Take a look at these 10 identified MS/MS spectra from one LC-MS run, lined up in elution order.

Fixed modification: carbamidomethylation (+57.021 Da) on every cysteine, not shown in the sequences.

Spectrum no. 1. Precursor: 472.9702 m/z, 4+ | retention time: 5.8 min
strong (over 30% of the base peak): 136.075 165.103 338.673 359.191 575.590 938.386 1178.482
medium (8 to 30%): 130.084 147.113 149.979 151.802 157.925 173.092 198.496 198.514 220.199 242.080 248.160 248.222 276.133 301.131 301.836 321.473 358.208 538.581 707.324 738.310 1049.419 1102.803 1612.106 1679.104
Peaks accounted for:
y(1) +K: 147.11
y(2) +T: 248.16
y(5) 2+ +YHQ: 338.67
y(11) 2+: 707.32
y(13) 3+ +AE: 538.58
b(2) +FQ: 276.13
y(1)-NH3: 130.08
y(3)-H2O: 358.21
y(3)-NH3: 359.19
Imm-Y: 136.08
Matches: {"FQAEHDRDVDYHQTK": "90%"}
PTMs: none
Monoisotopic mass: 1887.8500 Da
Mass error: +0.9 ppm
Order not fixed by the main ion series: F1-Q2, A3-E4, H5-D10, Y11-Q13

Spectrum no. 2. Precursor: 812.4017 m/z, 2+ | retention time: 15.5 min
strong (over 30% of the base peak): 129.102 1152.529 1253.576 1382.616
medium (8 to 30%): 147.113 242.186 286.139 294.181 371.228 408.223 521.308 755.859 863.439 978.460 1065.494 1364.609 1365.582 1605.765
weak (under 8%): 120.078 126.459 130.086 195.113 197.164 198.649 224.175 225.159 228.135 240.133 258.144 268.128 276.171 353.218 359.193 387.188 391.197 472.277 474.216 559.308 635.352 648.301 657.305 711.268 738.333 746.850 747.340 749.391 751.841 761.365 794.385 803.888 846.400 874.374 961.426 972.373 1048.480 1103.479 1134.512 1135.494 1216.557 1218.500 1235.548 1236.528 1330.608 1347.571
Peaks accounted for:
y(1) +K: 147.11
y(2) +F: 294.18
y(3) +N: 408.22
y(4) +L: 521.31
y(5) +N: 635.35
y(6) +N: 749.39
y(7) +N: 863.44
y(8) +D: 978.46
y(9) +S: 1065.49
y(10) +S: 1152.53
y(11) +T: 1253.58
y(12) +E: 1382.62
y(13) 2+ +K: 755.86
b(2) +LK: 242.19
b(3) +E: 371.23
b(4) +T: 472.28
b(5) +S: 559.31
b(7) +SD: 761.37
b(10) +NNN: 1103.48
b(12) +LN: 1330.61
y(1)-H2O: 129.10
y(1)-NH3: 130.09
y(2)-H2O: 276.17
y(3)-NH3: 391.20
y(7)-NH3: 846.40
y(8)-NH3: 961.43
y(9)-NH3: 1048.48
y(10)-H2O: 1134.51
y(10)-NH3: 1135.49
y(11)-H2O: 1235.55
y(12)-H2O: 1364.61
y(12)-NH3: 1365.58
y(13)-H2O 2+: 746.85
y(13)-NH3 2+: 747.34
b(2)-H2O: 224.18
b(2)-NH3: 225.16
b(3)-H2O: 353.22
b(12)-NH3 2+: 657.31
parent-NH3 2+: 803.89
internal NL: 228.14
internal KE-H2O: 240.13
internal KE: 258.14
internal KET: 359.19
Imm-F: 120.08
Matches: {"LKETSSDNNNLNFK": "99%"}
PTMs: none
Monoisotopic mass: 1622.7900 Da
Mass error: -0.7 ppm
Order not fixed by the main ion series: none

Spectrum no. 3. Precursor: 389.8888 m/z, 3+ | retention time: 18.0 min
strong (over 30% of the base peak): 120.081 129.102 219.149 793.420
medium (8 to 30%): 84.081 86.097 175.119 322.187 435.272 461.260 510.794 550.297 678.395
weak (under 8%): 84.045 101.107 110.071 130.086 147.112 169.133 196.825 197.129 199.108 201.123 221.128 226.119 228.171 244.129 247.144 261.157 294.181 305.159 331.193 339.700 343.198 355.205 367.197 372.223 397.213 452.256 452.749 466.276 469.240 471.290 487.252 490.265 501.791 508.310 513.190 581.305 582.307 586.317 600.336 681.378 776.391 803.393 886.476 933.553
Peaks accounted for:
y(1) +R: 175.12
y(2) +F: 322.19
y(3) +L: 435.27
y(4) +D: 550.30
y(5) +K: 678.40
y(5) 2+: 339.70
y(6) +D: 793.42
y(6) 2+: 397.21
y(7) 2+ +K: 461.26
y(8) 2+ +V: 510.79
b(2) +FV: 247.14
b(4) +KD: 490.27
b(6) 2+ +KD: 367.20
y(2)-NH3: 305.16
y(6)-NH3: 776.39
y(7)-H2O 2+: 452.26
y(7)-NH3 2+: 452.75
y(8)-H2O 2+: 501.79
a(2): 219.15
internal VK: 228.17
internal KD: 244.13
internal LF: 261.16
internal VKD: 343.20
internal KDK: 372.22
internal VKDK: 471.29
internal KDKD: 487.25
Imm-K-NH3: 84.08
Imm-L/I: 86.10
Imm-K: 101.11
Imm-F: 120.08
Matches: {"FVKDKDLFR": "99%"}
PTMs: none
Monoisotopic mass: 1166.6448 Da
Mass error: -0.2 ppm
Order not fixed by the main ion series: none

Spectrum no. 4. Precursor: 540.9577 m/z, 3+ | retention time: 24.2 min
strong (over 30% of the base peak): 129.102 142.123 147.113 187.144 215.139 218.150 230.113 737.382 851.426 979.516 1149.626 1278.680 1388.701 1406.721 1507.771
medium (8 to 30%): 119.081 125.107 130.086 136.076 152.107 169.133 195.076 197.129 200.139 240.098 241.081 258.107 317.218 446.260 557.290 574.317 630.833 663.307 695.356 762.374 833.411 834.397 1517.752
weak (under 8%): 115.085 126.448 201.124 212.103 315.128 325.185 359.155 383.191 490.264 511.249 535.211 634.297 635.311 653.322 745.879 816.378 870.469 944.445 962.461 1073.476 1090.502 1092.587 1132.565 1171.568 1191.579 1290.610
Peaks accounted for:
y(1) +K: 147.11
y(2) +A: 218.15
y(3) +V: 317.22
y(4) +E: 446.26
y(5) +Q: 574.32
y(6) +Y: 737.38
y(7) +N: 851.43
y(8) +K: 979.52
y(8) 2+: 490.26
y(10) +GL: 1149.63
y(11) +E: 1278.68
y(12) +Q: 1406.72
y(13) +T: 1507.77
b(2) +LT: 215.14
y(1)-H2O: 129.10
y(1)-NH3: 130.09
y(2)-H2O: 200.14
y(2)-NH3: 201.12
y(5)-NH3: 557.29
y(7)-H2O: 833.41
y(7)-NH3: 834.40
y(11)-H2O 2+: 630.83
y(12)-H2O: 1388.70
y(12)-NH3 2+: 695.36
y(13)-NH3 2+: 745.88
b(2)-H2O: 197.13
b(3)-H2O: 325.19
b(5)-H2O: 511.25
a(2): 187.14
internal TQ-H2O: 212.10
internal TQ: 230.11
internal QE-H2O: 240.10
internal QE: 258.11
internal QEG: 315.13
internal TQE: 359.16
internal NYQE: 535.21
Imm-Y: 136.08
Matches: {"LTQEGLKNYQEVAK": "99%"}
PTMs: none
Monoisotopic mass: 1619.8519 Da
Mass error: -0.4 ppm
Order not fixed by the main ion series: G5-L6

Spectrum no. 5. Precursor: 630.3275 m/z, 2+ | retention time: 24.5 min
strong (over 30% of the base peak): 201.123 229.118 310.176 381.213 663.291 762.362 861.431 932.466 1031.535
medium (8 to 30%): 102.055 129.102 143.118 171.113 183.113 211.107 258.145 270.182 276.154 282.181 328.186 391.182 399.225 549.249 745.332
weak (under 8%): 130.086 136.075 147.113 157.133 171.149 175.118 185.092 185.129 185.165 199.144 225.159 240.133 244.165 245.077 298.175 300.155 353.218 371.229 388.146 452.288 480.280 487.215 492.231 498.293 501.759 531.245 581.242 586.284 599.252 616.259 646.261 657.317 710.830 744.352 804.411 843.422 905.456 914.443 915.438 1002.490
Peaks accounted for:
y(1) +K: 147.11
y(2) +E: 276.15
y(3) +D: 391.18
y(4) +T: 492.23
y(5) +G: 549.25
y(6) +N: 663.29
y(7) +V: 762.36
y(8) +V: 861.43
y(9) +A: 932.47
y(10) +V: 1031.54
b(2) +EV: 229.12
b(3) +V: 328.19
b(4) +A: 399.23
b(5) +V: 498.29
y(1)-H2O: 129.10
y(1)-NH3: 130.09
y(2)-H2O: 258.15
y(5)-H2O: 531.25
y(6)-NH3: 646.26
y(7)-H2O: 744.35
y(7)-NH3: 745.33
y(8)-H2O: 843.42
y(9)-NH3: 915.44
b(2)-H2O: 211.11
b(3)-H2O: 310.18
b(4)-H2O: 381.21
b(5)-H2O: 480.28
a(1): 102.06
a(2): 201.12
a(4): 371.23
internal VA-CO: 143.12
internal VA: 171.11
internal VV-CO: 171.15
internal VV: 199.14
internal DE: 245.08
internal VVA: 270.18
internal NGTD: 388.15
Matches: {"EVVAVVNGTDEK": "99%"}
PTMs: none
Monoisotopic mass: 1258.6405 Da
Mass error: -0.0 ppm
Order not fixed by the main ion series: E1-V2

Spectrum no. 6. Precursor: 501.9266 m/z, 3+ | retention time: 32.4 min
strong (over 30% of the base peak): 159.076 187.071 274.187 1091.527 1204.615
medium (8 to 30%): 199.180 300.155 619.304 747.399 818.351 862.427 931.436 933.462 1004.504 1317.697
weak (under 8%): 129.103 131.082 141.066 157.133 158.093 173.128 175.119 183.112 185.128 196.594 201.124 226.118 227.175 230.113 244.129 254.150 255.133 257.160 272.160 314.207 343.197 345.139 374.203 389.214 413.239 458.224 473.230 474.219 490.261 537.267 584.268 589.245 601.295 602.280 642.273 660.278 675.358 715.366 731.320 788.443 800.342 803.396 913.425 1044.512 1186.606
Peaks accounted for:
y(1) +R: 175.12
y(2) +V: 274.19
y(3) +D: 389.21
y(4) +T: 490.26
y(5) +E: 619.30
y(6) +K: 747.40
y(6) 2+: 374.20
y(7) +D: 862.43
y(8) +A: 933.46
y(9) +A: 1004.50
y(10) +S: 1091.53
y(11) +I: 1204.62
y(12) +L: 1317.70
b(2) +DA: 187.07
b(3) +L: 300.16
b(4) +I: 413.24
y(1)-NH3: 158.09
y(2)-NH3: 257.16
y(4)-NH3: 473.23
y(5)-H2O: 601.30
y(5)-NH3: 602.28
y(10)-H2O 2+: 537.27
y(11)-H2O: 1186.61
a(2): 159.08
a(3): 272.16
internal AL-CO: 157.13
internal IS-CO: 173.13
internal IS-H2O: 183.11
internal AL: 185.13
internal LI-CO: 199.18
internal IS: 201.12
internal LI: 227.18
internal SAA: 230.11
internal DK: 244.13
internal LIS: 314.21
internal ISAA: 343.20
internal SAAD: 345.14
internal DKET: 474.22
Matches: {"DALISAADKETDVR": "99%"}
PTMs: none
Monoisotopic mass: 1502.7577 Da
Mass error: +0.2 ppm
Order not fixed by the main ion series: D1-A2

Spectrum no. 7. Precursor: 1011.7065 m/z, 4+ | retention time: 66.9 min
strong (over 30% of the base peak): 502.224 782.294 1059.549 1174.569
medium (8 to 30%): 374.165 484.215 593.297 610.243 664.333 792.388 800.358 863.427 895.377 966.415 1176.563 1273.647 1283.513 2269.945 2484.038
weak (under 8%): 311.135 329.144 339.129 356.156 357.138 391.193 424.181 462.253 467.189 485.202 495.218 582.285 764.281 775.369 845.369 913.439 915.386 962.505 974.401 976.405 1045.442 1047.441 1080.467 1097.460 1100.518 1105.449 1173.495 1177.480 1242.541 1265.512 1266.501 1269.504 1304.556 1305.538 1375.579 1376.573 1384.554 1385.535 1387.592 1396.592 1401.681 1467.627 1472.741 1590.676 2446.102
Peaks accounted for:
y(4): 462.25
y(5) +M: 593.30
y(6) +A: 664.33
y(7) +Q: 792.39
y(8) +A: 863.43
y(9) +V: 962.51
y(10) +P: 1059.55
y(11) +D: 1174.57
y(12) +V: 1273.65
y(13) +Q: 1401.68
y(14) +A: 1472.74
y(24): 2446.10
b(4): 374.17
b(5) +Q: 502.22
b(13): 1283.51
b(14) +I: 1396.59
b(15) +A: 1467.63
y(7)-NH3: 775.37
b(4)-H2O: 356.16
b(4)-NH3: 357.14
b(5)-H2O: 484.22
b(5)-NH3: 485.20
b(13)-H2O: 1265.51
b(13)-NH3: 1266.50
b(24)-H2O 2+: 1177.48
internal EAQ-H2O: 311.14
internal EAQ: 329.14
internal PPND: 424.18
internal PPNDA: 495.22
internal PPNDAD: 610.24
Matches: {"QSSAQPPNDADGDIAMGDDTKAGEAEAQVDPVAQAMSDIK": "90%"}
PTMs: none
Monoisotopic mass: 4042.8008 Da
Mass error: -1.0 ppm
Order not fixed by the main ion series: Q1-A4, P6-D13, G17-E26, S37-K40

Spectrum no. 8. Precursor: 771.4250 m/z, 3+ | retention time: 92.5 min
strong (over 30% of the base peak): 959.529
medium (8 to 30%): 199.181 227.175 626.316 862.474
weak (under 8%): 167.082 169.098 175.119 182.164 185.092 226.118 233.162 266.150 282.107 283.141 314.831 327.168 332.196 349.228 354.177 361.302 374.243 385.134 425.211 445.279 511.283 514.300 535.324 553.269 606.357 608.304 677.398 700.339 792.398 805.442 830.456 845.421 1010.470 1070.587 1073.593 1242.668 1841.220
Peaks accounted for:
y(4): 535.32
y(5) +A: 606.36
y(6) +A: 677.40
y(8) +GQ: 862.47
y(9) +P: 959.53
b(2) +LI: 227.18
b(3) +F: 374.24
b(4) +A: 445.28
b(11): 1070.59
a(2): 199.18
internal PS-H2O: 167.08
internal AP: 169.10
internal PS: 185.09
internal PAG: 226.12
internal PGQ: 283.14
internal PAGT: 327.17
internal IFA: 332.20
internal PGQA: 354.18
internal PGQAA: 425.21
internal PAGTLA: 511.28
internal PGQAAQ: 553.27
Matches: {"LIFAPAGTLADPSVPGQAAQFLK": "90%"}
PTMs: none
Monoisotopic mass: 2311.2576 Da
Mass error: -1.9 ppm
Order not fixed by the main ion series: P5-D11, P12-V14, G16-Q17, Q20-K23

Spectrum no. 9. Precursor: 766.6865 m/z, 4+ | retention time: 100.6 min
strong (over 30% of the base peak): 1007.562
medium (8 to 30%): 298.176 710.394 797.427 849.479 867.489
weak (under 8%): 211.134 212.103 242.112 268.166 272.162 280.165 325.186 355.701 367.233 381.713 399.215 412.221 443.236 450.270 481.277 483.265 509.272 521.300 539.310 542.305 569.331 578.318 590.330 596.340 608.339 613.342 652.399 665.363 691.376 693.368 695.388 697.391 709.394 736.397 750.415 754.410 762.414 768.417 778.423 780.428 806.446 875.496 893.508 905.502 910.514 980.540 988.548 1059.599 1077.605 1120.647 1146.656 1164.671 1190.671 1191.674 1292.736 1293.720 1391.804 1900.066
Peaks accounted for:
y(4): 443.24
y(5) +V: 542.31
y(6) +A: 613.34
y(7) +P: 710.39
y(7) 2+: 355.70
y(8) +S: 797.43
y(8) 2+: 399.22
y(9) +L: 910.51
y(10) +P: 1007.56
y(11) +I: 1120.65
y(12) +A: 1191.67
y(13) +T: 1292.74
y(14) +V: 1391.80
y(20): 1900.07
b(3) +VAT: 272.16
b(6) +PNI: 596.34
b(8) +SA: 754.41
b(9) +L: 867.49
b(12) +PLS: 1164.67
y(7)-NH3: 693.37
b(7)-H2O: 665.36
b(8)-H2O: 736.40
b(9)-H2O: 849.48
b(12)-H2O: 1146.66
internal PN: 212.10
internal SPG: 242.11
internal PGI: 268.17
internal PLS-H2O: 280.17
internal PLS: 298.18
internal PNI: 325.19
internal PGIV: 367.23
internal PNIS: 412.22
internal PGSPGI: 509.27
Matches: {"VATPNISALPLSPGSPGIVTAIPLSPAVGNPR": "99%"}
PTMs: none
Monoisotopic mass: 3062.7128 Da
Mass error: +1.3 ppm
Order not fixed by the main ion series: V1-T3, P4-I6, S7-A8, P10-S12, P13-I18, G29-R32

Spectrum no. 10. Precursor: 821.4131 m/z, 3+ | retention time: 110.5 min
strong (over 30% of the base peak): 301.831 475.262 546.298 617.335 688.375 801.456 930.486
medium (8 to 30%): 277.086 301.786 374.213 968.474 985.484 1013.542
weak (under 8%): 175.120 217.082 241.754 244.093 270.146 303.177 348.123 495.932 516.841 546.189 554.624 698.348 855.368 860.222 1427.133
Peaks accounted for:
y(1) +R: 175.12
y(2) +Q: 303.18
y(3) +A: 374.21
y(4) +T: 475.26
y(5) +A: 546.30
y(6) +A: 617.34
y(7) +A: 688.38
y(8) +L: 801.46
b(9): 985.48
b(3)-H2O: 270.15
b(9)-NH3: 968.47
internal SE: 217.08
internal EN: 244.09
internal M[+15.9949]E: 277.09
internal EAM[+15.9949]: 348.12
Matches: {"STVNNLENLLSEAM[+15.9949]ELAAATAQR": "90%"}
PTMs: oxidation on M14
Monoisotopic mass: 2461.2119 Da
Mass error: +2.3 ppm
Order not fixed by the main ion series: S1-L9, L10-E15

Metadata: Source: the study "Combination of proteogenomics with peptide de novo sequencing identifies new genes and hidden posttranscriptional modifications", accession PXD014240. The sample is from Sordaria macrospora. Recorded for this sample: strain: R19027 (wild type); genotype: wild type; genome: PRJNA391581; material: mycelium; time: 7 days; medium: BMM liquid medium; method: trypsin digestion, pH 8. The proteins had been digested by trypsin.